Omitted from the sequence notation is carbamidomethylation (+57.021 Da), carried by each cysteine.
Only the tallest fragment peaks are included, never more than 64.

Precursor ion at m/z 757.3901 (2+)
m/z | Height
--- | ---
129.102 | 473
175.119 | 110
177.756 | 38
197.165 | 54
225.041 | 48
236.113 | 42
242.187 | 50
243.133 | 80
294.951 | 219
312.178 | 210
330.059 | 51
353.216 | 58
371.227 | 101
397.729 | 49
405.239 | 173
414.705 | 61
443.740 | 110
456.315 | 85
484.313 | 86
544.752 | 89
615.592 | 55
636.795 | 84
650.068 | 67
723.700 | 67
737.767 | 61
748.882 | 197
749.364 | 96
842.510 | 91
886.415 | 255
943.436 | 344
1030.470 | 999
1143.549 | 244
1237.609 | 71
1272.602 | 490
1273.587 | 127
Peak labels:
175.119 y1 +R
312.178 y2 +H
886.415 y7
943.436 y8 +G
1030.470 y9 +S
1143.549 y10 +I
1272.602 y11 +E
636.795 y11^2
242.187 b2 +KI
371.227 b3 +E
484.313 b4 +I
353.216 b3-H2O
397.729 b8-H2O^2
456.315 a4
748.882 parent-NH3^2
243.133 internal IE
Match: KIEISGPSNFEHR
Posterior probability: 0.99
Modifications: none
Calculated mass: 1512.7685 Da
Error: -1.9 ppm
Bond coverage: 7 of 12
Organism: Homo sapiens
Measured neutral mass: 1512.766 Da
Order not fixed by the main ion series: K1-I2, P7-E11

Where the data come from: The sample was sourced from Homo sapiens. Digestion enzyme: trypsin. Fragmented using HCD.